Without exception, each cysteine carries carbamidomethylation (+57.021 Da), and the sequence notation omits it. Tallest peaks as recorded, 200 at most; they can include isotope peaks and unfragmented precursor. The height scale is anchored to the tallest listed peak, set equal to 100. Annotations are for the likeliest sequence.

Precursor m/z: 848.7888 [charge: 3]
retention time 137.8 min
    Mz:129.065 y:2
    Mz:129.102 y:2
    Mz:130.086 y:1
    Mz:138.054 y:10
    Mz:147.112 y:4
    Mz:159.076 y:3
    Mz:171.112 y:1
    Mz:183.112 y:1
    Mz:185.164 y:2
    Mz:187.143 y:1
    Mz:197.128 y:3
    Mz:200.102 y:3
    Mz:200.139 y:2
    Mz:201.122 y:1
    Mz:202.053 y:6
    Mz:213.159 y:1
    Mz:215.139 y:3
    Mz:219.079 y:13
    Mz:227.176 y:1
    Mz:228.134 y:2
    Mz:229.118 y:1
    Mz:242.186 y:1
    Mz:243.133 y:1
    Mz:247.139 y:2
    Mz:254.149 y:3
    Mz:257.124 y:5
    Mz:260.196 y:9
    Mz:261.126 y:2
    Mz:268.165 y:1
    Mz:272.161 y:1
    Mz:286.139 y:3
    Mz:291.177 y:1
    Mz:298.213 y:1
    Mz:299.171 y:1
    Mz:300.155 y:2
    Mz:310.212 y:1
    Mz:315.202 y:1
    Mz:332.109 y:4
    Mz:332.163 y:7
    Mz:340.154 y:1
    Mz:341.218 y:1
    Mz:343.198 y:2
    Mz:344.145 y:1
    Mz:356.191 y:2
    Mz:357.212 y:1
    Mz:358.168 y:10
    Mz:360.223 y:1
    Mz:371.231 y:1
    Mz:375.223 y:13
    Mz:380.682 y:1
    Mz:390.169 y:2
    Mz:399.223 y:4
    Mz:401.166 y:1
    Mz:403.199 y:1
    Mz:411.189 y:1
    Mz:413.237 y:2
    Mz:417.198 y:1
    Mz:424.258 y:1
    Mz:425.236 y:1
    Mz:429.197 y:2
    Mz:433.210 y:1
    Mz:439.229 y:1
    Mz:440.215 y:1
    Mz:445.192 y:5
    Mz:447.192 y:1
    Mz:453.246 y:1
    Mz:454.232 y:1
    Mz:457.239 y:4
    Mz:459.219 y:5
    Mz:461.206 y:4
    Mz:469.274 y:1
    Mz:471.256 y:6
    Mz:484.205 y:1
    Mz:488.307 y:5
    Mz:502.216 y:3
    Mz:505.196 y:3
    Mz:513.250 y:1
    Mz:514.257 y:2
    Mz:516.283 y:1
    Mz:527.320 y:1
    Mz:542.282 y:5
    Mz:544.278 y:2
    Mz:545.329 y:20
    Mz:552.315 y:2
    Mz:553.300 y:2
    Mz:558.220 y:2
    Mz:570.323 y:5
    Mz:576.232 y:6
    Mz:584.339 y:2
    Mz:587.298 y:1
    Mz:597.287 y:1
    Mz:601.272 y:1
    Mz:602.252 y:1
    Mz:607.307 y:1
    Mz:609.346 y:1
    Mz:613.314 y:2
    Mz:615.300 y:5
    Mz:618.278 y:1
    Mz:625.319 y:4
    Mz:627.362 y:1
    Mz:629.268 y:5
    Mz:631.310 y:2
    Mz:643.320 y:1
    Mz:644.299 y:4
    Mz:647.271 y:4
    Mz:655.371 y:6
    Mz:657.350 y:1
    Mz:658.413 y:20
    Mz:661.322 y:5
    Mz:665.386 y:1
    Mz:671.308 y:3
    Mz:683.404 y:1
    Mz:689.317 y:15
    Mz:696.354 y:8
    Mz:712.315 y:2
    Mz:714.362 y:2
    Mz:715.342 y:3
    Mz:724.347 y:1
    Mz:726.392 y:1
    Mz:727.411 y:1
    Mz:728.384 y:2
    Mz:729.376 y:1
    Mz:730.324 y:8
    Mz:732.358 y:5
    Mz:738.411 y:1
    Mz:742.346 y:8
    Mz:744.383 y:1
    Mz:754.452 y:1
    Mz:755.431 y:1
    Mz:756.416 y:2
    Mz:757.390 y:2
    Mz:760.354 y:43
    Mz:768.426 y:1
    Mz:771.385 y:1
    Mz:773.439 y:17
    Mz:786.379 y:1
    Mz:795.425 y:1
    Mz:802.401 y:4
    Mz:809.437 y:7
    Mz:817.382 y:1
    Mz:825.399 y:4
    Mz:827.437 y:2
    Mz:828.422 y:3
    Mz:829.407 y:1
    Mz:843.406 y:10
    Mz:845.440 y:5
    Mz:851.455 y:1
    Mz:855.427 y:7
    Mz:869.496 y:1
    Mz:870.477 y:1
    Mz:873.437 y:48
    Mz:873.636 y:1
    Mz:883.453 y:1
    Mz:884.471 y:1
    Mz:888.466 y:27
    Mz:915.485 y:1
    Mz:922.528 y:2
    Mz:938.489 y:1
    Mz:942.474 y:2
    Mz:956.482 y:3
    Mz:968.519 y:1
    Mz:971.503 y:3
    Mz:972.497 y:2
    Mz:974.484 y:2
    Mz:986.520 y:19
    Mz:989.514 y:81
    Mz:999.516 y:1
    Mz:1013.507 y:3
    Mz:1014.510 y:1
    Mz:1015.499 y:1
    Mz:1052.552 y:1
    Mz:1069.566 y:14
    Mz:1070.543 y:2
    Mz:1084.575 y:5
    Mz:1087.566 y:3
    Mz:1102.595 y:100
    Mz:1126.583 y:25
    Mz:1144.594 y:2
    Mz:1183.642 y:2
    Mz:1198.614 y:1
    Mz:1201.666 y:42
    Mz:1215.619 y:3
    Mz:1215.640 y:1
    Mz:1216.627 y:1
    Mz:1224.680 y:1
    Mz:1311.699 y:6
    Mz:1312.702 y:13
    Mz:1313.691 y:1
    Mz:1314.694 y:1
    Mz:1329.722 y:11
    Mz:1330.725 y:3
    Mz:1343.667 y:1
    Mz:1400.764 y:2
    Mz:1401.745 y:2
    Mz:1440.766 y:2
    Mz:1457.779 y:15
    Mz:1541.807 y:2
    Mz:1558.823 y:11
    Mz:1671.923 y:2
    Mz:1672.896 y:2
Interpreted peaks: 147.112 -> y1, 260.196 -> y2, 375.223 -> y3, 488.307 -> y4, 545.329 -> y5, 658.413 -> y6, 773.439 -> y7, 888.466 -> y8, 989.514 -> y9, 1102.595 -> y10, 1201.666 -> y11, 1329.722 -> y12, 1400.764 -> y13, 1457.779 -> y14, 1558.823 -> y15, 1671.923 -> y16, 219.079 -> b2, 332.163 -> b3, 461.206 -> b4, 576.232 -> b5, 689.317 -> b6, 760.354 -> b7, 873.437 -> b8, 986.520 -> b9, 1087.566 -> b10, 1144.594 -> b11, 1215.619 -> b12, 129.102 -> y1-H2O, 130.086 -> y1-NH3, 242.186 -> y2-H2O, 357.212 -> y3-H2O, 527.320 -> y5-H2O, 755.431 -> y7-H2O, 756.416 -> y7-NH3, 971.503 -> y9-H2O, 1312.702 -> y12-NH3, 1440.766 -> y14-NH3, 1541.807 -> y15-NH3, 268.165 -> b3-CH4SO, 558.220 -> b5-H2O, 625.319 -> b6-CH4SO, 671.308 -> b6-H2O, 696.354 -> b7-CH4SO, 742.346 -> b7-H2O, 809.437 -> b8-CH4SO, 855.427 -> b8-H2O, 922.528 -> b9-CH4SO, 968.519 -> b9-H2O, 1069.566 -> b10-H2O, 1126.583 -> b11-H2O, 433.210 -> a4, 661.322 -> a6, 732.358 -> a7, 845.440 -> a8, 129.065 -> internal-GA, 159.076 -> internal-TG, 171.112 -> internal-LG, 185.164 -> internal-VI-CO, 187.143 -> internal-LT-CO, 197.128 -> internal-LT-H2O, 200.102 -> internal-AQ, 200.139 -> internal-QV-CO, 201.122 -> internal-DL-CO, 213.159 -> internal-VI, 215.139 -> internal-LT, 227.176 -> internal-IL, 228.134 -> internal-QV, 229.118 -> internal-DL, 243.133 -> internal-LE, 254.149 -> internal-LTG-H2O, 257.124 -> internal-GAQ, 261.126 -> internal-M(ox)L, 272.161 -> internal-LTG, 286.139 -> internal-DLG, 298.213 -> internal-LAI, 299.171 -> internal-AQV, 300.155 -> internal-DLA, 332.109 -> internal-TDD, 341.218 -> internal-QVI, 343.198 -> internal-LTGA, 344.145 -> internal-DDL, 356.191 -> internal-GAQV, 358.168 -> internal-TGAQ, 390.169 -> internal-M(ox)LE, 399.223 -> internal-DLGL, 401.166 -> internal-DDLG, 413.237 -> internal-DLAI, 429.197 -> internal-EDLA, 445.192 -> internal-ITDD, 505.196 -> internal-M(ox)LED, 1216.627 -> b12 iso1, 1330.725 -> y12 iso1
Ranked matches:
#1 AM(ox)LEDLAILTGAQVITDDLGLDLK 99%
Mods: oxidation on M2; Bonds covered: 22 of 23; Order not fixed by the main ion series: A1-M2

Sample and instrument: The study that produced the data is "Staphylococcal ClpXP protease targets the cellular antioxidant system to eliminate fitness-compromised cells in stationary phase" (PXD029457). Sample organism: Staphylococcus aureus. Peptides were produced with trypsin as the protease. The data come from Orbitrap Fusion Lumos.